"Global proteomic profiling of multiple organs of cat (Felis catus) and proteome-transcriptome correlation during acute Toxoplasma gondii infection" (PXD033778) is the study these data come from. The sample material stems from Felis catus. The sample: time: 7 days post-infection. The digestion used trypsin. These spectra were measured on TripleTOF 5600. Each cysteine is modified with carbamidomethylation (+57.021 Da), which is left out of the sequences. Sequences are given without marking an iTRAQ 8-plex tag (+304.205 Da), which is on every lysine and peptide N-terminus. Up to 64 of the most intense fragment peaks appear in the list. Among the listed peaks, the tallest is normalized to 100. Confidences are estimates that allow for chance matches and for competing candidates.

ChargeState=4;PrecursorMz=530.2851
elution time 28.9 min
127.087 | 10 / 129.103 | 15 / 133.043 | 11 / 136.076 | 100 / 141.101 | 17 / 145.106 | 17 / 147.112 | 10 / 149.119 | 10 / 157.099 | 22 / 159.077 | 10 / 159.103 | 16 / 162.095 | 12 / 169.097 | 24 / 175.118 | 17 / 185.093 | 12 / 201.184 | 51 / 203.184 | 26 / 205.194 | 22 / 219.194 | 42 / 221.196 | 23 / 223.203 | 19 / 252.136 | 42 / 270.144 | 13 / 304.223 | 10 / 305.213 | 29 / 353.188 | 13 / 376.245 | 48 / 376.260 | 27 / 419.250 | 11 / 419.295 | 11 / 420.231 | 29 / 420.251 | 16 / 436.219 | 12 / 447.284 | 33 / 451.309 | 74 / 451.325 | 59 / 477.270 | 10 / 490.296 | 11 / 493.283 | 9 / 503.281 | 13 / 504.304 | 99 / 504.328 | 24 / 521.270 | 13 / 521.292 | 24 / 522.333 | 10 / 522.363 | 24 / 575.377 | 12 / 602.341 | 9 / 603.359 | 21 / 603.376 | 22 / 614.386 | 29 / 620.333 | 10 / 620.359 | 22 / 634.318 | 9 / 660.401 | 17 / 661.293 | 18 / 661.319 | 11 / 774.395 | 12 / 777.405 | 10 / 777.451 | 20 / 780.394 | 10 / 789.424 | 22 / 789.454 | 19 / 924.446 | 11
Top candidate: DTVCSGVTGAMNVAK (90%)
PTMs: only the fixed ones
Formula: C74[13C]14H152N24[15N]2O29S2
Calculated mass: 2117.1070 Da
Intensity explained: 16%
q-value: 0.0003
Source protein: Perilipin 4 (PLIN4, A0ABI8ARC9)
Species: Felis catus
Measured neutral mass: 2117.111 Da
Stretches of unproven order: S5-G6, V7-V13
Interpreted peaks:
133.043	Imm-C(cam)
305.213	whole tag
420.251	b1
451.325	y1
503.281	b2-H2O
521.292	b2
522.363	y2
602.341	b3-H2O
620.359	b3
780.394	b4
924.446	b6